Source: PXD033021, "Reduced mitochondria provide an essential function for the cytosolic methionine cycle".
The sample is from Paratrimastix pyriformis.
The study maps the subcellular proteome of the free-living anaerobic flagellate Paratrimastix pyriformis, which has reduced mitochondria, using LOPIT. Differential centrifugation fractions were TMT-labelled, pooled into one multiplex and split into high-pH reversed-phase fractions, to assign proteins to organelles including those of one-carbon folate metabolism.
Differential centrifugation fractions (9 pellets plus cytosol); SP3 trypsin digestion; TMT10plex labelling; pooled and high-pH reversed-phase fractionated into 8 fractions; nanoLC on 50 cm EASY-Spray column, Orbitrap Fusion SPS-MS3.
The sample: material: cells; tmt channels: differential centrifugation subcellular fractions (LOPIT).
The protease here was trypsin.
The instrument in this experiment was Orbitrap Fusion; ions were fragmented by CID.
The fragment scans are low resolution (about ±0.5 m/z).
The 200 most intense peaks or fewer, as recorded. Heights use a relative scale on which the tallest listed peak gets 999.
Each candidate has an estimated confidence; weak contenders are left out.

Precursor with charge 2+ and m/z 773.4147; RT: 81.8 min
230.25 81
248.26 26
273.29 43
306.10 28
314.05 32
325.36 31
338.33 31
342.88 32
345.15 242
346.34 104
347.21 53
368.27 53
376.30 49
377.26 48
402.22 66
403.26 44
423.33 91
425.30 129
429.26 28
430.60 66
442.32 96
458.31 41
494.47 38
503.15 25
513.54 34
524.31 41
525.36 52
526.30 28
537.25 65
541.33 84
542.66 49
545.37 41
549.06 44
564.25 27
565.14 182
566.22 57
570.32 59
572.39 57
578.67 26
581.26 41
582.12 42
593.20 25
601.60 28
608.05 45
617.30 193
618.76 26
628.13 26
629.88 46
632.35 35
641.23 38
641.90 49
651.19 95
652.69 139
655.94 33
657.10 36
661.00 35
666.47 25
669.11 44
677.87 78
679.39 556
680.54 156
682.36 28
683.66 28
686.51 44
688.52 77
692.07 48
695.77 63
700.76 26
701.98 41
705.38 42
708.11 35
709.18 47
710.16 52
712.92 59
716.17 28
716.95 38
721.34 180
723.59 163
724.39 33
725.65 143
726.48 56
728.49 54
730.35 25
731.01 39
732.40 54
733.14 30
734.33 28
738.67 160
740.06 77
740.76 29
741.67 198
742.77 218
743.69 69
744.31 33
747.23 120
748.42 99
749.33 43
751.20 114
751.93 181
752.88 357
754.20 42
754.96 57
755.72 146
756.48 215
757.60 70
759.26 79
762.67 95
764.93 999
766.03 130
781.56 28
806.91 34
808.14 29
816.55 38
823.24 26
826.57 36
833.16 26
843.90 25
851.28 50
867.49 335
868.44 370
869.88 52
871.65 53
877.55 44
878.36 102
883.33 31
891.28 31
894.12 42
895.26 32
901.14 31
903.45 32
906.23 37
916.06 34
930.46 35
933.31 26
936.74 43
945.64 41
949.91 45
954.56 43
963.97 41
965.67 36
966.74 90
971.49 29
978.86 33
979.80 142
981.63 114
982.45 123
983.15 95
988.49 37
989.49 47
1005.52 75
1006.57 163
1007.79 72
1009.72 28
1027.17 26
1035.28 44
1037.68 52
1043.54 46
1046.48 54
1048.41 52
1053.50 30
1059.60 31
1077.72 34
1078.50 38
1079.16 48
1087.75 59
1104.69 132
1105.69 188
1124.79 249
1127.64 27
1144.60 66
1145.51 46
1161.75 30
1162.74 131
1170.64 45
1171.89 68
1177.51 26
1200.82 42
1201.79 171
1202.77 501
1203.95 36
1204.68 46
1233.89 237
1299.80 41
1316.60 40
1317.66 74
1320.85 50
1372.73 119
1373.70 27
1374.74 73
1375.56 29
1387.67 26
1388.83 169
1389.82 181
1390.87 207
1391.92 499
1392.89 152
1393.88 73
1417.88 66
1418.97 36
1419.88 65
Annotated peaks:
442.32 → y4
541.33 → y5
867.49 → y8
981.63 → y9
1201.79 → y11
345.15 → b1
402.22 → b2
565.14 → b3
679.39 → b4
1005.52 → b7
1104.69 → b8
759.26 → b5-17
988.49 → b7-17
537.25 → a3
651.19 → a4
425.30 → y4-17 or y8-18(2+)
566.22 → b3 iso1
680.54 → b4 iso1
Leading candidate: (+229.16)-DGYNPTQVGPLR
How sure: 99%
Modifications: a TMT 6/10/11-plex tag on the N-terminus | Calculated mass: 1544.8150 Da | Precursor mass error: -0.1 ppm | Bonds covered: 6 of 11 | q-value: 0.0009 | Source protein: Transformation/transcription domain-associated protein (PAPYR_1892, A0ABQ8URJ0) | Position in protein: 858-869 | Species: Paratrimastix pyriformis | Order not fixed by the main ion series: P5-Q7, G9-R12